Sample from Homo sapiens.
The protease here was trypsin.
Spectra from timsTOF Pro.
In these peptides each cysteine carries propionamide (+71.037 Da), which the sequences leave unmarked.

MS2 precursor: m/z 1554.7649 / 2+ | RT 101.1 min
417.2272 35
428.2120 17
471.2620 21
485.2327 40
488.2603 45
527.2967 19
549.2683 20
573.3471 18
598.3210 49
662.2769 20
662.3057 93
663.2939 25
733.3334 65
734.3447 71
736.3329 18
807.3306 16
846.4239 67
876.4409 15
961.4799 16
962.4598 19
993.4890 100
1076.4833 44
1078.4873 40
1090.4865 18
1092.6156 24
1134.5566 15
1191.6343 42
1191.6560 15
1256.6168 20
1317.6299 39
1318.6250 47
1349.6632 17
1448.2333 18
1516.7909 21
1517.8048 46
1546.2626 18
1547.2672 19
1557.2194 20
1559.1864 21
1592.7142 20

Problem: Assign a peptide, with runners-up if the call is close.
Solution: DVAQALSFEDQICTPDLVVFLACANQR
Confidence: 99%
Other possibilities: nothing close

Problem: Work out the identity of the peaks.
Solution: 417.2272 y3 | 485.2327 b5 | 488.2603 y4 | 598.3210 b6 | 662.3057 y5 | 733.3334 y6 | 846.4239 y7 | 961.4799 b9 | 993.4890 y8 | 1076.4833 b10 | 1191.6343 y10 | 1317.6299 b12 | 1318.6250 b12 M+1 | 1516.7909 y13 | 1546.2626 precursor-NH3^2+ | 1592.7142 b14

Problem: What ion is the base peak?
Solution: m/z 993.4890: y8, the last 8 residues (FLACANQR), charge 1+.

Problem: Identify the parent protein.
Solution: Adenylate kinase isoenzyme 5 (AK5, Q9Y6K8), residues 223 to 249.

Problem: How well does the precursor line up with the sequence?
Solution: Calc. m/z 1554.7601, error +3.1 ppm.